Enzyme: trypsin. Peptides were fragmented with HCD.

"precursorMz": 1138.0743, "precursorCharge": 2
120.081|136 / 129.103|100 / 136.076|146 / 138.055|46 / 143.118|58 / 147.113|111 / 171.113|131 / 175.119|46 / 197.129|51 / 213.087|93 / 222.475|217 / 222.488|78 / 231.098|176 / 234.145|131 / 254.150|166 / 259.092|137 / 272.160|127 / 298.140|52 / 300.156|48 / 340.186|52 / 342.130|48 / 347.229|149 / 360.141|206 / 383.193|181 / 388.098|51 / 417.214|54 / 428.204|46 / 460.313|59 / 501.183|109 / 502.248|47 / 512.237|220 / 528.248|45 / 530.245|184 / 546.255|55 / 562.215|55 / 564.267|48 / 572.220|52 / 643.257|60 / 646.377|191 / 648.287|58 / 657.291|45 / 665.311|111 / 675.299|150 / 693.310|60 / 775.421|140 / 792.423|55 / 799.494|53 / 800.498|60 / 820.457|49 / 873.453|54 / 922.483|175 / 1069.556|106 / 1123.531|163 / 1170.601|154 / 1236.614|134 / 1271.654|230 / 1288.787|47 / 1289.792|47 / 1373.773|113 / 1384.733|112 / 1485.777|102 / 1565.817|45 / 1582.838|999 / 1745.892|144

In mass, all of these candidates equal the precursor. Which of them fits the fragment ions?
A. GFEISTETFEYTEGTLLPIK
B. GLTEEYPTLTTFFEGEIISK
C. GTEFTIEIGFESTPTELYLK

The answer is B. Counting the matched b and y ions gives 1 for A, 19 for B and 1 for C.

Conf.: 99%
Labelled peaks: 120.08 [immonium F]; 129.10 [y_1-H2O+]; 136.08 [immonium Y]; 143.12 [a_2+]; 147.11 [y_1+]; 171.11 [b_2+]; 213.09 [internal TE-H2O]; 231.10 [internal TE]; 234.15 [y_2+]; 254.15 [b_3-H2O+]; 259.09 [internal EE]; 272.16 [b_3+]; 300.16 [internal GEI]; 342.13 [internal TEE-H2O]; 347.23 [y_3+]; 360.14 [internal TEE]; 383.19 [b_4-H2O+]; 460.31 [y_4+]; 502.25 [a_5+]; 512.24 [b_5-H2O+]; 530.25 [b_5+]; 646.38 [y_6+]; 665.31 [a_6+]; 675.30 [b_6-H2O+]; 693.31 [b_6+]; 775.42 [y_7+]; 873.45 [y_15++]; 922.48 [y_8+]; 1069.56 [y_9+]; 1170.60 [y_10+]; 1271.65 [y_11+]; 1384.73 [y_12+]; 1485.78 [y_13+]; 1565.82 [y_14-NH3+]; 1582.84 [y_14+]; 1745.89 [y_15+]